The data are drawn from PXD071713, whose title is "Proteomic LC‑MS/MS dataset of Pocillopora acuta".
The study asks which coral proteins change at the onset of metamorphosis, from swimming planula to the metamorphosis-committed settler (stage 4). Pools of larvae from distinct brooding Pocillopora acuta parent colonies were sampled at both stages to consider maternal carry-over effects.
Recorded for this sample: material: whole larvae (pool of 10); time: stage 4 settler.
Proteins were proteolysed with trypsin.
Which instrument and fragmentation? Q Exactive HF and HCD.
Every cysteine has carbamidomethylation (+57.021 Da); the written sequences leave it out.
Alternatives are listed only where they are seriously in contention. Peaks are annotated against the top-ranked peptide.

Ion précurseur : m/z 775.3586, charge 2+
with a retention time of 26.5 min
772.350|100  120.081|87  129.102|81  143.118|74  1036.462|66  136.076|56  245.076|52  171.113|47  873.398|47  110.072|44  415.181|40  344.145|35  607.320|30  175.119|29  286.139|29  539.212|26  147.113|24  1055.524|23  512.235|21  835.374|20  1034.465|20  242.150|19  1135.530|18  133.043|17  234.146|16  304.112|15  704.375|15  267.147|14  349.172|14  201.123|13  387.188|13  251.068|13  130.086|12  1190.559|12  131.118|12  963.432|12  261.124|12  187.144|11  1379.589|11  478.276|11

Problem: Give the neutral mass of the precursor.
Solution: By the relation M = (m/z − 1.00728) × 2, M is 1548.703 Da.

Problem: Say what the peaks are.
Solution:
- y1, 147.113
- y2, 234.146
- y3, 349.172
- y4, 512.235
- y6, 772.350
- y7, 873.398
- y8, 1036.462
- y9, 1135.530
- y11, 1379.589
- b2, 171.113
- b3, 286.139
- b4, 415.181
- y1-H2O, 129.102
- y1-NH3, 130.086
- a2, 143.118
- a4, 387.188
- internal-DE, 245.076
- internal-PY, 261.124
- internal-VDE, 344.145
- internal-PYYD, 539.212
- immonium Y, 136.076

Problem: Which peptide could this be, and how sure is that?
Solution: AVDEVYTPYYDSK, probability 99%

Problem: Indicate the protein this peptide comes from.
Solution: Hemicentin-1 (pdam_00003192, A0A3M6UB96, Pocillopora damicornis), residues 1544 to 1556 (shared; other genes: 1).